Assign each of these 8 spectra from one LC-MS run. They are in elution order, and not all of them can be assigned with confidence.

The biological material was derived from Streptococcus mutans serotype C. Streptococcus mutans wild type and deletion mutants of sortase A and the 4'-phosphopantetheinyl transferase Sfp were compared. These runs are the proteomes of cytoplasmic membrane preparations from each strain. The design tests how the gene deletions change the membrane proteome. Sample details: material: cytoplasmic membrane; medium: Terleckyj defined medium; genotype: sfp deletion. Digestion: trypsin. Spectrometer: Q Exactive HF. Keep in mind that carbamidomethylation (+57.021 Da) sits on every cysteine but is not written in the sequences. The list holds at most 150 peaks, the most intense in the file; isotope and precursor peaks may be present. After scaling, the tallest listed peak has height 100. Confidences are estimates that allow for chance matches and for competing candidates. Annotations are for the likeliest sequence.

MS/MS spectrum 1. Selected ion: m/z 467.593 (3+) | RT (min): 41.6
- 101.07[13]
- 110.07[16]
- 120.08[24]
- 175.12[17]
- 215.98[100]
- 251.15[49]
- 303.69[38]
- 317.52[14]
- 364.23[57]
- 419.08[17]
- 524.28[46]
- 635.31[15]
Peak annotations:
175.12 y1 +R
524.28 y4 +TTF
251.15 b2 +LH
364.23 b3 +L
635.31 y5-NH3
101.07 imm Q
110.07 imm H
120.08 imm F
Likeliest peptide: LHLIGQSQTTFR - 90%

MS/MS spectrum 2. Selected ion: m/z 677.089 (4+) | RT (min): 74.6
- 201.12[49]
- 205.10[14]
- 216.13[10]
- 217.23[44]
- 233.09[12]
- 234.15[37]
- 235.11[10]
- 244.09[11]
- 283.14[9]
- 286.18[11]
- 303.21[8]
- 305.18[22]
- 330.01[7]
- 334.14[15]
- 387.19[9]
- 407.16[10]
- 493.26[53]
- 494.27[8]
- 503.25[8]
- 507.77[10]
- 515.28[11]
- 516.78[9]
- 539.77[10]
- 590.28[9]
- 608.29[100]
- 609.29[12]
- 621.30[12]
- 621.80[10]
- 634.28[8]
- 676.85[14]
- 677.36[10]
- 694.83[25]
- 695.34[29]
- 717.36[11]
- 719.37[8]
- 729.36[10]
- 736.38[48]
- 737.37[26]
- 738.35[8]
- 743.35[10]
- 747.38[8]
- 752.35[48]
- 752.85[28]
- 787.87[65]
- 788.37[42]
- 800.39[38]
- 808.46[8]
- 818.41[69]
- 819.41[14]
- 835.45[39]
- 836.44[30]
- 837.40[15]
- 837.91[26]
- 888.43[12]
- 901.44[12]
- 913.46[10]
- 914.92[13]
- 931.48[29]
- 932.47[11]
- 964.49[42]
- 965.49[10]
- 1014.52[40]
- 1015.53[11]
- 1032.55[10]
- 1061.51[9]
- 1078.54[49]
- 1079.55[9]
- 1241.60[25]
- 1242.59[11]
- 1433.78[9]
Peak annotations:
234.15 y2 +SK
305.18 y3 +A
493.26 y5 +ST
286.18 b3 +IAT
717.36 b7
818.41 b8 +T
931.48 b9 +I
1032.55 b10 +T
516.78 b10^2
216.13 y2-H2O
590.28 y6-NH3
743.35 y13-NH3^2
800.39 b8-H2O
913.46 b9-H2O
1014.52 b10-H2O
507.77 b10-H2O^2
334.14 internal ADF
407.16 internal YNE
494.27 y5 iso1
819.41 b8 iso1
1015.53 b10-H2O iso1
Likeliest peptide: IATMKGDTITVADFYNEVKNSTASK picked at isotope +1 - 90%

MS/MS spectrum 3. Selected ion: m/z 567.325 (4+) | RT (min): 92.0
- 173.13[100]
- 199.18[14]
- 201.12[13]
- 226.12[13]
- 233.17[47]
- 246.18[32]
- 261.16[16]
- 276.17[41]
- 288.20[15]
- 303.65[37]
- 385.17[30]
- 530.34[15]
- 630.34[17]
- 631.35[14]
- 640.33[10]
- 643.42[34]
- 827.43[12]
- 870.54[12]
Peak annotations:
288.20 y2 +IR
530.34 y4 +LE
643.42 y5 +I
870.54 y7 +NI
261.16 b2 +FL
233.17 a2
Likeliest peptide: FLLLPKDPNDDKNIILEIR - 90%

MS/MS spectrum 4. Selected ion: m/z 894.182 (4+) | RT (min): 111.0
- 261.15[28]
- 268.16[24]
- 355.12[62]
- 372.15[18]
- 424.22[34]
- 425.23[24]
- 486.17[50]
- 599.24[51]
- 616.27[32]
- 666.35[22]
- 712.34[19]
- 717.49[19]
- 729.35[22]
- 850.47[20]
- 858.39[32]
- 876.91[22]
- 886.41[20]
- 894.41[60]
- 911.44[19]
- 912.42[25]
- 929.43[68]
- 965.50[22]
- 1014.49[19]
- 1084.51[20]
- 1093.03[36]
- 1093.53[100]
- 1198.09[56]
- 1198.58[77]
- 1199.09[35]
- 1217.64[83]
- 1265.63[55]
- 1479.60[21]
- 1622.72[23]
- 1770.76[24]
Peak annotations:
261.15 y2 +NK
424.22 y3 +Y
666.35 y5 +NK
850.47 y7 +LA
965.50 y8 +D
1093.53 y9 +Q
1265.63 y11 +TA
1093.03 y20^2
1198.09 y22^2 +PL
372.15 b3 +QNE
616.27 b5 +MI
729.35 b6 +L
858.39 b7 +E
929.43 b8 +A
876.91 y15-NH3^2
1084.51 y20-NH3^2
355.12 b3-NH3
486.17 b4-NH3
599.24 b5-NH3
712.34 b6-NH3
911.44 b8-H2O
912.42 b8-NH3
268.16 internal PLG
1198.58 y22^2 iso1
1199.09 y22^2 iso2
Likeliest peptide: QNEMILEAYSPLGTGSIFDNQTAQDLANKYNK - 90%

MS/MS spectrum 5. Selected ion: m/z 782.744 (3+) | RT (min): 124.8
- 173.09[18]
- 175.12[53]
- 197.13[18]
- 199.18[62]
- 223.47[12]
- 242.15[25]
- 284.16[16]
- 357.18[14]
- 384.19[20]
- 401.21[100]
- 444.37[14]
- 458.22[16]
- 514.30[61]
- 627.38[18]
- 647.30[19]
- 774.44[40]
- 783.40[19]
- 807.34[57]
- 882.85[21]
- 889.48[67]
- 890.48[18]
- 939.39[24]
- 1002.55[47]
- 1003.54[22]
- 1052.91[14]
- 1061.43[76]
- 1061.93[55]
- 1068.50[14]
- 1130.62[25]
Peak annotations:
175.12 y1 +R
401.21 y3 +PE
514.30 y4 +L
627.38 y5 +L
774.44 y6 +F
889.48 y7 +D
1002.55 y8 +L
1130.62 y9 +Q
173.09 b2 +TA
384.19 y3-NH3
242.15 internal IQ
357.18 internal QLD
890.48 y7 iso1
1003.54 y8 iso1
Likeliest peptide: TALGNDETLSTIQLDFLLPER - 90%

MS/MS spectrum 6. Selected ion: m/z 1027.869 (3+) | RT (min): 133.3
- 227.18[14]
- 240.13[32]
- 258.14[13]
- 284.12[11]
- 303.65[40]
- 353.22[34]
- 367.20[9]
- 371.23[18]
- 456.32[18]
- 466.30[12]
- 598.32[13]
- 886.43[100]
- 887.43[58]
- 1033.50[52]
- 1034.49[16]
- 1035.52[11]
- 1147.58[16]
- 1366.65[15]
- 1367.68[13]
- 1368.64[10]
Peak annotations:
886.43 b7
1033.50 b8 +F
887.43 b7 iso1
1034.49 b8 iso1
Likeliest peptide: NEQVWKTFTVILEQFHTIFGQEKMK - 60%

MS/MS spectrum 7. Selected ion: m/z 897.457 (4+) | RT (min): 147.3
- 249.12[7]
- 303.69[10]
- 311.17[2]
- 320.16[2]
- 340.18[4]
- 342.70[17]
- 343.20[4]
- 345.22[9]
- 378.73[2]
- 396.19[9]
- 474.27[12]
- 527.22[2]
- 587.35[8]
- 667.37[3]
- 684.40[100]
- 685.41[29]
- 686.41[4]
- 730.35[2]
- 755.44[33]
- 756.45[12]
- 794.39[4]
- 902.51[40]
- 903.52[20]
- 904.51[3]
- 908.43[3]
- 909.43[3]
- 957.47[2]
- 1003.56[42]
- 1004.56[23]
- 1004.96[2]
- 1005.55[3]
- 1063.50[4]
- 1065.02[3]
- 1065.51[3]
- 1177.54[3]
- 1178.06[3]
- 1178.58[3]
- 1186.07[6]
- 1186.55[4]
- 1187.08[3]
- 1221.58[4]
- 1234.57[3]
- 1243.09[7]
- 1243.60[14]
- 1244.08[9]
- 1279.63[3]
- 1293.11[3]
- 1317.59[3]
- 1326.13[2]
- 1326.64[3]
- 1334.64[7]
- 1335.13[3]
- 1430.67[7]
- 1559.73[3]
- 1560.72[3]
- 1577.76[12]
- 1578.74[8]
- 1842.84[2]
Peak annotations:
345.22 y3 +LGR
474.27 y4 +E
587.35 y5 +I
684.40 y6 +P
342.70 y6^2
755.44 y7 +A
902.51 y8 +F
1003.56 y9 +T
1317.59 b11
1430.67 b12 +L
1577.76 b13 +F
1186.07 b20^2
1243.09 b21^2 +N
667.37 y6-NH3
396.19 b4-H2O
527.22 b5-H2O
1559.73 b13-H2O
1063.50 b18-NH3^2
1177.54 b20-NH3^2
1234.57 b21-NH3^2
1334.64 b23-NH3^2
249.12 internal TF
320.16 internal TFA
340.18 internal PIE
343.20 y6^2 iso1
685.41 y6 iso1
686.41 y6 iso2
756.45 y7 iso1
903.52 y8 iso1
1004.56 y9 iso1
1560.72 b13-H2O iso1
Likeliest peptide: ENIGMVFQHFNLFPHMTVLDNVTFAPIELGR - 90%

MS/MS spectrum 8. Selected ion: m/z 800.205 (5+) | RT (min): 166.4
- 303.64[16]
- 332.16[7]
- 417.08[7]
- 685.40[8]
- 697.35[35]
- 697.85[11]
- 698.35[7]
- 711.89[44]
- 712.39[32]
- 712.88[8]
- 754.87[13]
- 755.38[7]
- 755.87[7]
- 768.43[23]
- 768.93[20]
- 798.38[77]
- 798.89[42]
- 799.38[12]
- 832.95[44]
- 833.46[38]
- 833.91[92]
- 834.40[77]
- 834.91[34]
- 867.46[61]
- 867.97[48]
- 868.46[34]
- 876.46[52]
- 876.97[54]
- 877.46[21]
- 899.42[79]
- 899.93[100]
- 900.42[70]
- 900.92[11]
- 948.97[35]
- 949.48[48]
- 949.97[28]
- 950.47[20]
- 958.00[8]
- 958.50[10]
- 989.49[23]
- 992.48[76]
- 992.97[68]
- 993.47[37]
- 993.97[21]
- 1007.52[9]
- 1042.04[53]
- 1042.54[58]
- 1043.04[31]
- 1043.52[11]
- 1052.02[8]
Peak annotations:
989.49 y8
697.35 y11^2 +FTR
754.87 y12^2 +D
798.38 y13^2 +S
833.91 y14^2 +A
899.42 y15^2 +M
948.97 y16^2 +V
992.48 y17^2 +S
685.40 b7
711.89 b14^2
768.43 b15^2 +L
832.95 b16^2 +E
876.46 b17^2 +S
958.00 b18^2 +Y
1007.52 b19^2 +V
867.46 b17-H2O^2
949.48 b18-NH3^2
1042.04 b20-H2O^2
697.85 y11^2 iso1
698.35 y11^2 iso2
712.39 b14^2 iso1
712.88 b14^2 iso2
768.93 b15^2 iso1
798.89 y13^2 iso1
833.46 b16^2 iso1
834.40 y14^2 iso1
834.91 y14^2 iso2
867.97 b17-H2O^2 iso1
899.93 y15^2 iso1
900.42 y15^2 iso2
900.92 y15^2 iso3
949.97 b18-NH3^2 iso1
950.47 b18-NH3^2 iso2
958.50 b18^2 iso1
992.97 y17^2 iso1
993.47 y17^2 iso2
993.97 y17^2 iso3
1042.54 b20-H2O^2 iso1
1043.04 b20-H2O^2 iso2
Likeliest peptide: RTVALSGLDTLSHALESYVSVMASDFTRPWSMEAIR - 90%